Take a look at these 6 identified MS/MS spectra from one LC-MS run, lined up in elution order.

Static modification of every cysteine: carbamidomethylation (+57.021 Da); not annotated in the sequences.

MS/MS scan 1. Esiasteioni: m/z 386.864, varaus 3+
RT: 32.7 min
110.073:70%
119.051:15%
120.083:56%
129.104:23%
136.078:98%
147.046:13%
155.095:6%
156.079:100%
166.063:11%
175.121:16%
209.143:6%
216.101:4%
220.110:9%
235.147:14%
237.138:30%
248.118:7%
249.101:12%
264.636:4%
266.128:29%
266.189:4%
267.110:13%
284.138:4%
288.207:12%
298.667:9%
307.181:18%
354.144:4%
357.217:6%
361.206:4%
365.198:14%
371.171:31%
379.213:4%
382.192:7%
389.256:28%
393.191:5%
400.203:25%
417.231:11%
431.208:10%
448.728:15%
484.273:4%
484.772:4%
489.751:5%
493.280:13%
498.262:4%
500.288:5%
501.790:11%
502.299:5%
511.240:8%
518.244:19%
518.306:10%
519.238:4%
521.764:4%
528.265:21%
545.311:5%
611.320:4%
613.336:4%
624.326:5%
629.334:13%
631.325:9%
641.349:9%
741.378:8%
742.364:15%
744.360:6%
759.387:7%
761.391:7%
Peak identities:
immonium H 110.07
immonium F 120.08
immonium Y 136.08
y1 156.08
internal-VH-CO 209.14
internal-SQ 216.10
a2 235.15
internal-VH 237.14
b4^2 264.64
y2-H2O 266.13
y2-NH3 267.11
y2 284.14
y3-NH3 354.14
internal-VHQ 365.20
y3 371.17
internal-HQL 379.21
b3-H2O 382.19
b3 400.20
y7^2 448.73
y8-NH3^2 489.75
y8^2 498.26
b4-NH3 511.24
y4 518.24
b4 528.27
b5-NH3 624.33
y5 631.33
b5 641.35
y6-H2O 741.38
y6-NH3 742.36
y6 759.39
Best candidate: YVHQLFSQH
Probability: 0.99
Other possibilities: none found
Mods: none | Formula: C54H75N15O14 | Monoisotopic mass: 1157.5618 Da

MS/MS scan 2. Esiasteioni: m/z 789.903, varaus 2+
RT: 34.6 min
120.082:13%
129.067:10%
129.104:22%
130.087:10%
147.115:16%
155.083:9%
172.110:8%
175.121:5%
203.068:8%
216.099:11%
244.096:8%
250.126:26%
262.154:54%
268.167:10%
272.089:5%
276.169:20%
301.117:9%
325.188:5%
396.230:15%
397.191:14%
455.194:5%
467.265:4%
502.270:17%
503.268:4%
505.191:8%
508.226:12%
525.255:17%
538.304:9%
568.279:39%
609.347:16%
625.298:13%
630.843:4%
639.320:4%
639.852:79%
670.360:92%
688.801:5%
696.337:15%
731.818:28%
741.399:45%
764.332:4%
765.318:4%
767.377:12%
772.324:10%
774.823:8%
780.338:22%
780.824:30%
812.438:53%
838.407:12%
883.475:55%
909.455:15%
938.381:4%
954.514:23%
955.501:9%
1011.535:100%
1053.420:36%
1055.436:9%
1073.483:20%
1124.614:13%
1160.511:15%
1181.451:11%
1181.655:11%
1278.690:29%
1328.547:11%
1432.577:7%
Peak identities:
b2 129.07
internal-PG 155.08
y1 175.12
internal-AGD 244.10
internal-PGL 268.17
y2 276.17
b4 301.12
internal-PGLG 325.19
internal-PGLGA 396.23
b6 455.19
internal-PGLGAA 467.27
y4 502.27
b7 568.28
b8 625.30
y14-H2O^2 630.84
y14^2 639.85
y6 670.36
b9 696.34
y7 741.40
b10 767.38
y8 812.44
b11 838.41
y9 883.48
b12 909.46
y10 954.51
y11 1011.54
y12 1124.61
y13 1181.66
y14 1278.69
Best candidate: GAGDPGLGAAAAPAPETR
Probability: 0.99
Other possibilities: none found
Mods: none | Formula: C66H107N21O24 | Monoisotopic mass: 1577.7798 Da

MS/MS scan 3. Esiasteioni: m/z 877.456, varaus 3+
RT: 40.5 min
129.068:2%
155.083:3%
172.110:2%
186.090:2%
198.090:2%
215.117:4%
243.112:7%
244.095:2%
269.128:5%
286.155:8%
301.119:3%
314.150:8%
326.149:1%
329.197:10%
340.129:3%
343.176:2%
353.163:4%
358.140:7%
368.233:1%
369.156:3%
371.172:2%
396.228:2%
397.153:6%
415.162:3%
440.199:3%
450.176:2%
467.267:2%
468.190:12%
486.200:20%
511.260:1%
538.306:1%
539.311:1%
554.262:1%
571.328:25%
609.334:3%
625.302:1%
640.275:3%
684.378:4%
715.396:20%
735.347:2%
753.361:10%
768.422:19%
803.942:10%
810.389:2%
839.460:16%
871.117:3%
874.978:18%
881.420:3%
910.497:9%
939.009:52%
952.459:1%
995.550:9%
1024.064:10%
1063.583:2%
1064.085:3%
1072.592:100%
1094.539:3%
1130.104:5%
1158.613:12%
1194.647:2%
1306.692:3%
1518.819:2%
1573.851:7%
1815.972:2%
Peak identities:
b2 129.07
b3 186.09
a4 215.12
b4 243.11
a5 286.16
b5 314.15
a6 343.18
b6-H2O 353.16
b6 371.17
b7-H2O 468.19
b7 486.20
b9 640.28
b10-H2O 735.35
b10 753.36
b11 810.39
b12 881.42
b13 952.46
b15 1094.54
y24^2 1194.65
Best candidate: AGGGAGDPGLGAAAAPAPETREHLFKVL
Probability: 0.90
Other possibilities: none found
Mods: none | Formula: C116H184N34O36 | Monoisotopic mass: 2629.3612 Da

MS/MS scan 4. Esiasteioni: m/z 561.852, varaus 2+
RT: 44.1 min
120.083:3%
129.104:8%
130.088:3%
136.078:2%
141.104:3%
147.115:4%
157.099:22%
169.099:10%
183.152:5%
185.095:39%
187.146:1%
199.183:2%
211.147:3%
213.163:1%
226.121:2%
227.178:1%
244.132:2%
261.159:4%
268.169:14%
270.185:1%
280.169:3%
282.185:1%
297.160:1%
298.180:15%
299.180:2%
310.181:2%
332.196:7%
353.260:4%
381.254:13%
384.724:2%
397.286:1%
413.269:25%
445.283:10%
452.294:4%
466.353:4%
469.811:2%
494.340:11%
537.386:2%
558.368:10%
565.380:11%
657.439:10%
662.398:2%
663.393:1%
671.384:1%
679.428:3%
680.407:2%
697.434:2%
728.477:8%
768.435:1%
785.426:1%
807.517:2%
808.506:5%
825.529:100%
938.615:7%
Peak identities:
y1-H2O 129.10
y1-NH3 130.09
internal-PA-CO 141.10
y1 147.12
a2 157.10
internal-PA 169.10
internal-PI-CO 183.15
b2 185.10
internal-LL-CO 199.18
internal-PI 211.15
internal-VL 213.16
internal-LL 227.18
y2-NH3 244.13
y2 261.16
internal-PAV 268.17
a3 270.19
b3-H2O 280.17
internal-IPA 282.19
b3 298.18
y3 332.20
internal-IPAV 381.25
internal-AVLL 397.29
y8^2 413.27
y4 445.28
y9^2 469.81
internal-PAVLL 494.34
y5 558.37
internal-PAVLLA 565.38
y6 657.44
y7 728.48
y8-NH3 808.51
y8 825.53
y9 938.62
Best candidate: SPIPAVLLANK
Probability: 0.99
Other possibilities: none found
Mods: none | Formula: C52H91N13O14 | Monoisotopic mass: 1121.6808 Da

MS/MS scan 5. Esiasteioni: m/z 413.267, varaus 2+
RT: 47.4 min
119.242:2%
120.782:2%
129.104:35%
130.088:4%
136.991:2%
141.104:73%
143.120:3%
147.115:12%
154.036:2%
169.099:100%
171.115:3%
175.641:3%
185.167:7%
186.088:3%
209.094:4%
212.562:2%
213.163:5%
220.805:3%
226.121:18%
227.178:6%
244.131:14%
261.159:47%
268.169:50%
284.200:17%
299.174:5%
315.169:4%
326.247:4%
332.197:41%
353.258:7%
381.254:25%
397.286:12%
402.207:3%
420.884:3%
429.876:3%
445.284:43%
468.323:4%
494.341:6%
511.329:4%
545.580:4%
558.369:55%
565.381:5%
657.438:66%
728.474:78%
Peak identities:
y1-H2O 129.10
y1-NH3 130.09
a2 141.10
internal-AV-CO 143.12
y1 147.12
b2 169.10
internal-AV 171.12
internal-VL-CO 185.17
internal-AN 186.09
internal-VL 213.16
internal-LL 227.18
y2-NH3 244.13
y2 261.16
b3 268.17
internal-AVL 284.20
internal-LAN 299.17
y3-NH3 315.17
internal-VLL 326.25
y3 332.20
a4 353.26
b4 381.25
internal-AVLL 397.29
y4 445.28
b5 494.34
y5 558.37
b6 565.38
y6 657.44
y7 728.47
Best candidate: PAVLLANK
Probability: 0.99
Other possibilities: none found
Mods: none | Formula: C38H68N10O10 | Monoisotopic mass: 824.5120 Da

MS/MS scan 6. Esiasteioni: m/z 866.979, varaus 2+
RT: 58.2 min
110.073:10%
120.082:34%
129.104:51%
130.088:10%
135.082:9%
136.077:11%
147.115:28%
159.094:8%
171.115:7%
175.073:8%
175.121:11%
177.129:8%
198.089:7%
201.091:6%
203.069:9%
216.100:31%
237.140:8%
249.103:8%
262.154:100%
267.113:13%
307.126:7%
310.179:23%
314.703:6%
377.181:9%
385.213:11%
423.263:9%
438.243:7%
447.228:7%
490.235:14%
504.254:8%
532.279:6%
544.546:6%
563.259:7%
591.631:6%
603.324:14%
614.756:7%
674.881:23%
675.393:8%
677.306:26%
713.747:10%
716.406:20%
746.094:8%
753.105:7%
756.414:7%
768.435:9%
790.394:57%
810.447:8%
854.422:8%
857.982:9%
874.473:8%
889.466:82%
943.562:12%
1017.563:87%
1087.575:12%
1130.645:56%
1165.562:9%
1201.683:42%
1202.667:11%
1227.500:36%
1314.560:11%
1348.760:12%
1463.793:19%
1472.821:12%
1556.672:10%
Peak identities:
immonium F 120.08
immonium W 159.09
b2 171.12
internal-DS-CO 175.07
y1 175.12
internal-DS 203.07
y2 262.15
y3 377.18
b4 385.21
internal-DFAL 447.23
b5 532.28
y4 563.26
b6 603.32
y11^2 674.88
y5 677.31
b7 716.41
y6 790.39
y14^2 810.45
parent-H2O^2 857.98
y7 889.47
b9 943.56
y8 1017.56
y9 1130.65
y10 1201.68
y11 1348.76
y12 1463.79
Best candidate: IGVDFALKVLNWDSR
Probability: 0.99
Other possibilities: none found
Mods: none | Formula: C80H125N21O22 | Monoisotopic mass: 1731.9308 Da

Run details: Organism of origin: Homo sapiens. Peptides were fragmented with HCD.